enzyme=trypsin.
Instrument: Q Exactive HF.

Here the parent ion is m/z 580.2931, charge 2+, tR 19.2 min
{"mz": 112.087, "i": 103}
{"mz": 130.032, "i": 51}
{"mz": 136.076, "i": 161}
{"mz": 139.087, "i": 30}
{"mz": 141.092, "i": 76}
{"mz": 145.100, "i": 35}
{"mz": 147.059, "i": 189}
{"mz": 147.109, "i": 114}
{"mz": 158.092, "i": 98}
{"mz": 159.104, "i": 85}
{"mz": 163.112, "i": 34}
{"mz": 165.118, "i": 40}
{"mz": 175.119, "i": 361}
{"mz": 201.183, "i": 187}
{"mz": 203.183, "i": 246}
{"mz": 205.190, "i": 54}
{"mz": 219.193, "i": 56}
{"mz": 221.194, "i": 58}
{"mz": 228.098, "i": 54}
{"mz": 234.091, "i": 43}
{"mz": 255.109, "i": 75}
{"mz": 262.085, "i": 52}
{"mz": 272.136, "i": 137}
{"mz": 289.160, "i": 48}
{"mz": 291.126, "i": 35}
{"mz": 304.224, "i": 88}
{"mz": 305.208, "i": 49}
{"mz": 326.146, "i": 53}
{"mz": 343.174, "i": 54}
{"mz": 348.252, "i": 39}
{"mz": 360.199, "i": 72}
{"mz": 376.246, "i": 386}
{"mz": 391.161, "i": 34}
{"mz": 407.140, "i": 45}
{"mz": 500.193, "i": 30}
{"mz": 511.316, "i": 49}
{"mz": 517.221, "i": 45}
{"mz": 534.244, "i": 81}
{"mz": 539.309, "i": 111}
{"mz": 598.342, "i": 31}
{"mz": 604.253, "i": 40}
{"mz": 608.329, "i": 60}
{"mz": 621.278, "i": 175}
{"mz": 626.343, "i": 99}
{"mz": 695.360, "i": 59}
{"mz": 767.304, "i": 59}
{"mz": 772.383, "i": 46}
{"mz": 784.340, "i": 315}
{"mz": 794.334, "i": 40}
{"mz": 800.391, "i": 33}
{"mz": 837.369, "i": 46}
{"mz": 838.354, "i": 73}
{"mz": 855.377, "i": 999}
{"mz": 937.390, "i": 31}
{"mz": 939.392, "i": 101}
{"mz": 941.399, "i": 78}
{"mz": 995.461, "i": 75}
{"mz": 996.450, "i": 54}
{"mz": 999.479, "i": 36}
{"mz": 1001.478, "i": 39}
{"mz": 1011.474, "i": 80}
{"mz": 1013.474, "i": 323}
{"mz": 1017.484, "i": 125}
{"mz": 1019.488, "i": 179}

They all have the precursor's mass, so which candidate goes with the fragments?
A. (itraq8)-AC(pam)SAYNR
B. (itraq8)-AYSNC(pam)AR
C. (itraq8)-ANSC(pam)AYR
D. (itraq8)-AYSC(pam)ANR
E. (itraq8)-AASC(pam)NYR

D; (itraq8)-AYSC(pam)ANR. b and y ion matches: 4 for A, 7 for B, 3 for C, 10 for D and 3 for E.

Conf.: strong
Ions assigned: 376.246 b1 | 175.119 y1 | 784.340 y6 | 621.278 y5 | 136.076 immonium Y | 272.136 y2-NH3 | 539.309 b2 | 112.087 immonium R-NH3 | 626.343 b3 | 158.092 y1-NH3 | 534.244 y4 | 360.199 y3 | 608.329 b3-H2O | 767.304 y6-NH3 | 343.174 y3-NH3 | 511.316 a2 | 289.160 y2 | 517.221 y4-NH3 | 604.253 y5-NH3 | 348.252 a1 | 800.391 b4 | 598.342 a3